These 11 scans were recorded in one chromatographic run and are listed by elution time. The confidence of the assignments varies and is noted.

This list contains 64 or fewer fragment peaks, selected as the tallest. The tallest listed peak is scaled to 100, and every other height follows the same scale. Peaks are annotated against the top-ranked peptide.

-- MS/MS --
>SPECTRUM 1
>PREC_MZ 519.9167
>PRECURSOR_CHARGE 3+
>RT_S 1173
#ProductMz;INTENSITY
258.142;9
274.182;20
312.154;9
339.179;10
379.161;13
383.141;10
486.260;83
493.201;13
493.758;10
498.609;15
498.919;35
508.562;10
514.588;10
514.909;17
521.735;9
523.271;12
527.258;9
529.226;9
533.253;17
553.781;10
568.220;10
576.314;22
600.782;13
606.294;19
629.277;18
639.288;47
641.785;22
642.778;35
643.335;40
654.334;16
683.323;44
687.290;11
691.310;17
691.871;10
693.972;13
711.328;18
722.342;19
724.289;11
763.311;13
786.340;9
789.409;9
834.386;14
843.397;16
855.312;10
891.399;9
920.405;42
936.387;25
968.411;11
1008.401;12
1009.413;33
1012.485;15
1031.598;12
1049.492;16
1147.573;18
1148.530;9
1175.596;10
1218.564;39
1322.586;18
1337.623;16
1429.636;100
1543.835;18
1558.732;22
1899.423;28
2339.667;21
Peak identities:
m/z 274.182: y2
m/z 486.260: y4
m/z 920.405: y8
m/z 641.785: y11 2+
m/z 1429.636: y12
m/z 642.778: b11 2+
m/z 1218.564: y11-CH4SO
m/z 493.201: b4-NH3
m/z 312.154: int PDV
Peptide candidates:
  KFAM(diox)KEM(ox)GTPDVR, probability 35%

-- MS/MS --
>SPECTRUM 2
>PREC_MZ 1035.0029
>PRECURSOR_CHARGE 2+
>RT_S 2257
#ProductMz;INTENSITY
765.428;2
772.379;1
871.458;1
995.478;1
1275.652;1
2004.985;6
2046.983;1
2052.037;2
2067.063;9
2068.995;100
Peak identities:
m/z 772.379: b7
m/z 871.458: b8
m/z 2068.995: p
Peptide candidates:
  SAELNKEVSTN(deam)TAM(ox)IQTSK, probability 30%
  SAELNKEVSTNTAM(ox)IQ(deam)TSK, probability 10%
  SAELNKEVSTNTAM(ox)IQTSK at M+1, probability 10%

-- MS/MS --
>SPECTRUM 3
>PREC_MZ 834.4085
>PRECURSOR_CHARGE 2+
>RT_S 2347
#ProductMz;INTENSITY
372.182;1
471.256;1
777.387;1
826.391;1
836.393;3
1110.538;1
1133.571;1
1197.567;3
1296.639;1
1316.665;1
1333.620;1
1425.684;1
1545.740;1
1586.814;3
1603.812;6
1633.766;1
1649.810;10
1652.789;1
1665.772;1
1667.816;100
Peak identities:
m/z 1110.538: y10
m/z 1197.567: y11
m/z 1296.639: y12
m/z 1425.684: y13
m/z 777.387: y14 2+
m/z 372.182: b3
m/z 471.256: b4
m/z 1333.620: b12
m/z 1133.571: y11-CH4SO
m/z 1667.816: p
Peptide candidates:
  NKEVSTNTAM(ox)IQTSK, probability 90%
Modifications: oxidation on M10; Protein: Keratin, type I cytoskeletal 13 (KRT13, P13646)

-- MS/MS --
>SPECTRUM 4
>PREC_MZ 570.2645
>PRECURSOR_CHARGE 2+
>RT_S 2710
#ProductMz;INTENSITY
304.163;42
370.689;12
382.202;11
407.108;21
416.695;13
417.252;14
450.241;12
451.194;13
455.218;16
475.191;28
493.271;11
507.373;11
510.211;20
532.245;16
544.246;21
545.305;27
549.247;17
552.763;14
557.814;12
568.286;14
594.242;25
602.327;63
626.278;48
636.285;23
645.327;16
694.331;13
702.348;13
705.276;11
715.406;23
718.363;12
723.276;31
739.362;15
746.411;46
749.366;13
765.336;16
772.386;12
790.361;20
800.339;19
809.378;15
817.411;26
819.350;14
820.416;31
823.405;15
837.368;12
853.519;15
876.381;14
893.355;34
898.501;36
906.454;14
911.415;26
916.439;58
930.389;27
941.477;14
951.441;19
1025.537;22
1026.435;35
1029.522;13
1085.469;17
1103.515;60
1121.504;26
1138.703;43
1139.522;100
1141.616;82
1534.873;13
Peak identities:
m/z 304.163: y2
m/z 417.252: y3
m/z 545.305: y4
m/z 602.327: y5
m/z 715.406: y6
m/z 911.415: y8
m/z 1026.435: y9
m/z 723.276: b7
m/z 837.368: y7-NH3
m/z 407.108: b4-H2O
m/z 705.276: b7-H2O
m/z 819.350: b8-NH3
m/z 1139.522: p
Peptide candidates:
  LDGDLGQIER + an aluminium ion in place of three protons (+23.958 Da) (site open), probability 90%
Protein: Envoplakin (EVPL, Q92817)

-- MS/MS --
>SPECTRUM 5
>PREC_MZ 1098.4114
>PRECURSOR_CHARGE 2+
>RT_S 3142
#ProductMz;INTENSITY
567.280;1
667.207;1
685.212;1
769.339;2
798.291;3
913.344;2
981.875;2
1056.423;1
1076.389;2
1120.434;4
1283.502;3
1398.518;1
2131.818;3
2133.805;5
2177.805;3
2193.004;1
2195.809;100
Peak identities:
m/z 567.280: y5
m/z 769.339: y7
m/z 1120.434: y10
m/z 1283.502: y11
m/z 1398.518: y12
m/z 685.212: b6
m/z 798.291: b7
m/z 1076.389: b9
m/z 667.207: b6-H2O
m/z 2195.809: p
Peptide candidates:
  SM(ox)GYDDLDYGMM(diox)SDYGTAR, probability 20%
  SM(ox)GYDDLDYGM(diox)MSDYGTAR, probability 20%
The site of the modification is ambiguous.

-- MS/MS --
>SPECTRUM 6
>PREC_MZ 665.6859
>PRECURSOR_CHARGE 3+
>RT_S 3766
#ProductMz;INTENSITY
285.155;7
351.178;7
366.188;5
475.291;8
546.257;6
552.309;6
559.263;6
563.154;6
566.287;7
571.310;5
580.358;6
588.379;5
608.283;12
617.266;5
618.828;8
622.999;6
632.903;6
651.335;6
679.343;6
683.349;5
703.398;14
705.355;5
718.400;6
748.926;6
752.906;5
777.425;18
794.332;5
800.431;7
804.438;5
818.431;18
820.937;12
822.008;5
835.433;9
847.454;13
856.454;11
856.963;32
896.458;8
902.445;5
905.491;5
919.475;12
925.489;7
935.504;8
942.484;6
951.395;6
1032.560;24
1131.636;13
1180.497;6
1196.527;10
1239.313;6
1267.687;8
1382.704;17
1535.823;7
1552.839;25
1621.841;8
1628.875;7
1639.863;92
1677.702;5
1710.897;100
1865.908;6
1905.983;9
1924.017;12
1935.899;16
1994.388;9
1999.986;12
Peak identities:
m/z 475.291: y4
m/z 588.379: y5
m/z 703.398: y6
m/z 818.431: y7
m/z 919.475: y8
m/z 1032.560: y9
m/z 1131.636: y10
m/z 1382.704: y12
m/z 1552.839: y14
m/z 1639.863: y15
m/z 1710.897: y16
m/z 905.491: y17 2+
m/z 622.999: y18 3+
m/z 1924.017: y19
m/z 285.155: b4
m/z 800.431: y7-H2O
m/z 902.445: y8-NH3
m/z 683.349: y12-NH3 2+
m/z 1535.823: y14-NH3
m/z 1621.841: y15-H2O
m/z 847.454: y16-NH3 2+
m/z 925.489: y18-NH3 2+
m/z 1905.983: y19-H2O
m/z 351.178: int NHV
Peptide candidates:
  AGGVASGLNHVLTN(deam)DLTAKR, probability 99%
Modifications: deamidation on N14; Protein: Scinderin (SCIN, Q9Y6U3)

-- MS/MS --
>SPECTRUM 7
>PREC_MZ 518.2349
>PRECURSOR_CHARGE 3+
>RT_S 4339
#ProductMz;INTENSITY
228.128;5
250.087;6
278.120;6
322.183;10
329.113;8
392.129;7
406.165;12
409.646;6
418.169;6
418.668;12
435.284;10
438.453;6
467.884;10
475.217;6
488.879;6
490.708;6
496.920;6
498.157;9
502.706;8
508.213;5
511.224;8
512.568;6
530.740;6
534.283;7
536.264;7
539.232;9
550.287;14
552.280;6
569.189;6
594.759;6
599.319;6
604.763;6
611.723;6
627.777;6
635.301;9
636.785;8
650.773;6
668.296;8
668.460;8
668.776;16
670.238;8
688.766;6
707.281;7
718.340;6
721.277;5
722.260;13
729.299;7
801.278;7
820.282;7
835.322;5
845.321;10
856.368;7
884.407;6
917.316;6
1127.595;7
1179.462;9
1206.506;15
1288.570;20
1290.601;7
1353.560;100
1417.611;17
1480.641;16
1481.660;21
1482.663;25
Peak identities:
m/z 322.183: y2
m/z 835.322: y6
m/z 418.169: y6 2+
m/z 539.232: y8 2+
m/z 1206.506: y9
m/z 1353.560: y10
m/z 1481.660: y11
m/z 594.759: y9-H2O 2+
m/z 668.296: y10-H2O 2+
m/z 668.776: y10-NH3 2+
m/z 512.568: p-NH3 3+
m/z 1482.663: y11 M+1
Peptide candidates:
  AKFEELNM(ox)DLFR plus an aluminium ion in place of three protons (+23.958 Da), site not determined, probability 90%
Protein: Endoplasmic reticulum chaperone BiP (HSPA5, P11021)

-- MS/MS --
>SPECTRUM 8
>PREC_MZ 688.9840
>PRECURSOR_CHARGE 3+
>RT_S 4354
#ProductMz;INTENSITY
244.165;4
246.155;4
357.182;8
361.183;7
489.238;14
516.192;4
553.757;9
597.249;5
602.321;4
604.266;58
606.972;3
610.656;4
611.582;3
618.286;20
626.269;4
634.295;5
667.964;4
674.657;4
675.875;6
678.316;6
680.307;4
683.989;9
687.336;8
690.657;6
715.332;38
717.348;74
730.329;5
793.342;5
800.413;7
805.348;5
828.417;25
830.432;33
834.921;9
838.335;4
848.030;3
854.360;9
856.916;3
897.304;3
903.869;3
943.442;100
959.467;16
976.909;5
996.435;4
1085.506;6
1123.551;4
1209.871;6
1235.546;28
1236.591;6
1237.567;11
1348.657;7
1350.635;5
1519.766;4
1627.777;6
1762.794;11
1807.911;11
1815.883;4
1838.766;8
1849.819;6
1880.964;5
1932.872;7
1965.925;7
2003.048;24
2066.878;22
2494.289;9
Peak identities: no assignments
Peptide candidates: unidentified

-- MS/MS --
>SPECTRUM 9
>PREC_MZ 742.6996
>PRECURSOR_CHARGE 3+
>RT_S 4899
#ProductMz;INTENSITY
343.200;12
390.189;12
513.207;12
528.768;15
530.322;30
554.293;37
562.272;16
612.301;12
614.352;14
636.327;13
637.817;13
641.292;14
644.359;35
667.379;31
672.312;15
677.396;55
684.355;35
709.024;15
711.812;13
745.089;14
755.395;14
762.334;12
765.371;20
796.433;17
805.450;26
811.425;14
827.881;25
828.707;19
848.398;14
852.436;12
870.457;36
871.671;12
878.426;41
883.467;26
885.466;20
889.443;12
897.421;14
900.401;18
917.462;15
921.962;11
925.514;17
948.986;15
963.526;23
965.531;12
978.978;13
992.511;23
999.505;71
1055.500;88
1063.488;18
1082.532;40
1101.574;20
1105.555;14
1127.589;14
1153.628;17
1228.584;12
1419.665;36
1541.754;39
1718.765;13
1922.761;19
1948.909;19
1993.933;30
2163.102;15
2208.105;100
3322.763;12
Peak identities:
m/z 554.293: y4
m/z 667.379: y5
m/z 796.433: y6
m/z 883.467: y7
m/z 1055.500: y9
m/z 684.355: b7
m/z 870.457: b9
m/z 999.505: b10
m/z 1228.584: b13
m/z 672.312: b14 2+
m/z 852.436: b9-H2O
m/z 1082.532: b11-H2O
m/z 827.881: b17-H2O 2+
Peptide candidates:
  KN(deam)GQLAASVETAGDSELFLM(ox)K, probability 80%

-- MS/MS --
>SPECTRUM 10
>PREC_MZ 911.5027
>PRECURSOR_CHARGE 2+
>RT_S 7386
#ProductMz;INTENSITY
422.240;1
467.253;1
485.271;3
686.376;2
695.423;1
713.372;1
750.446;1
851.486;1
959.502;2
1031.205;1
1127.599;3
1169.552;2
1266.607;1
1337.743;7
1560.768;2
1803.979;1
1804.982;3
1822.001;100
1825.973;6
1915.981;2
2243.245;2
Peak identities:
m/z 750.446: y6
m/z 851.486: y7
m/z 1127.599: y9
m/z 1337.743: y11
m/z 485.271: b4
m/z 467.253: b4-H2O
m/z 1822.001: p
Peptide candidates:
  KNLEPLFETYLSVLR, probability 90%
Modifications: none; Protein: Keratin, type II cytoskeletal 4 (KRT4, P19013)

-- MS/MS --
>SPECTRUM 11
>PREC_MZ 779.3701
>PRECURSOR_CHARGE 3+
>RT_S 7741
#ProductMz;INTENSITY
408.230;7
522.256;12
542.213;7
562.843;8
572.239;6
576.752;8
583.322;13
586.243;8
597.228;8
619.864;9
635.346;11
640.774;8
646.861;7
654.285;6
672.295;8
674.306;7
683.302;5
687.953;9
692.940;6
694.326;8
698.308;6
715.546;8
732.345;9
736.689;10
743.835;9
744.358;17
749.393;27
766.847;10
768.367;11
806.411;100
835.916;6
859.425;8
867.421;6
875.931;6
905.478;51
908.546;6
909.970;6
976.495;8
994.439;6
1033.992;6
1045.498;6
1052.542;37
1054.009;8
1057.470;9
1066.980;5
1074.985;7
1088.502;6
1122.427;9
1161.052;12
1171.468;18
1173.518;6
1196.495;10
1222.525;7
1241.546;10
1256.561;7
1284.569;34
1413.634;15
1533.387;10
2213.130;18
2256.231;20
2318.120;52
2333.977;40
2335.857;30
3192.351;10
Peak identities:
m/z 408.230: y3
m/z 522.256: y4
m/z 635.346: y5
m/z 749.393: y6
m/z 806.411: y7
m/z 905.478: y8
m/z 1052.542: y9
m/z 583.322: y10 2+
m/z 1171.468: b11
m/z 1284.569: b12
m/z 1033.992: y19-NH3 2+
m/z 1413.634: b13-H2O
m/z 1256.561: a12
Peptide candidates:
  VEGTEPTTAFNLFVGNLNFNK and an aluminium ion in place of three protons (+23.958 Da), position not fixed by the fragments, probability 40%

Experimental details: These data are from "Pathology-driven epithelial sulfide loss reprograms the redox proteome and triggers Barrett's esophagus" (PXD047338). In terms of species, the sample is from Homo sapiens. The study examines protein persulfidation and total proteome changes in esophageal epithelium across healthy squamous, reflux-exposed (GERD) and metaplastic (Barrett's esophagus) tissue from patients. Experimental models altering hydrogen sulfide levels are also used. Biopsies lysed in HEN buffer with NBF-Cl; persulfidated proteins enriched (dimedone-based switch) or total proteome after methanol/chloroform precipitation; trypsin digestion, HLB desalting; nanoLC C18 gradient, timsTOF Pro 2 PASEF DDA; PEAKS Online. Sample conditions: material: esophageal biopsy. Proteins were digested with trypsin. Instrument | timsTOF Pro 2.